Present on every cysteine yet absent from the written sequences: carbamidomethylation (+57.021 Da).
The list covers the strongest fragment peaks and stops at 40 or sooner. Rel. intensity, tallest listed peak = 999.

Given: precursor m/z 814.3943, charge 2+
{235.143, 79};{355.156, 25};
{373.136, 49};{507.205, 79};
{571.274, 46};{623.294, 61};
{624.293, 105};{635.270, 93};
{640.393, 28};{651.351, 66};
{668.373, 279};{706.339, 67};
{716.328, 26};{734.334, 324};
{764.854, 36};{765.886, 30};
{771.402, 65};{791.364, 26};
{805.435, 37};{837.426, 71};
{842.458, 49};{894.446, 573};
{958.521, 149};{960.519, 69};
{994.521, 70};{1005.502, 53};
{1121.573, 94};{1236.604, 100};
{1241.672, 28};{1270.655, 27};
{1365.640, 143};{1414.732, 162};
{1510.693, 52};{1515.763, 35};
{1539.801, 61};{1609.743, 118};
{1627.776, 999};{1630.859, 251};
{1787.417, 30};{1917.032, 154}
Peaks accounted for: 623.294 -> y4, 837.426 -> y5 +K[+86.0368], 894.446 -> y6 +G, 1121.573 -> y8 +QV, 1236.604 -> y9 +D, 1365.640 -> y10 +E, 764.854 -> y11++ +Y, 507.205 -> b4, 635.270 -> b5 +Q, 734.334 -> b6 +V, 791.364 -> b7 +G, 1005.502 -> b8 +K[+86.0368], 1510.693 -> y11-H2O, 716.328 -> b6-H2O, 235.143 -> a2, 706.339 -> a6, 1627.776 -> precursor, 373.136 -> internal-EDQ
Candidates, best first:
#1 VYEDQVGK[+86.0368]FDWR (90%)
Modifications: hydroxyisobutyrylation on K8 | Monoisotopic mass: 1626.7678 Da | Error: +3.8 ppm | Share of listed intensity explained: 61% | Backbone bonds with an ion: 8 of 11 | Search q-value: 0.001 | Protein match: ER membrane protein complex subunit 1 (Emc1, Q8C7X2) | Observed mass: 1626.774 Da | Peptide ends: one end was not made by the enzyme | Order not fixed by the main ion series: F9-R12

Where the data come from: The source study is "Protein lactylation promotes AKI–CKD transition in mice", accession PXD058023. Sample from Mus musculus. Conditions of this sample: material: kidney. Proteolysis: trypsin. Tandem mass spectra were obtained on timsTOF Pro. Fragment m/z values are singly charged equivalents where a charge could be assigned, and as recorded otherwise.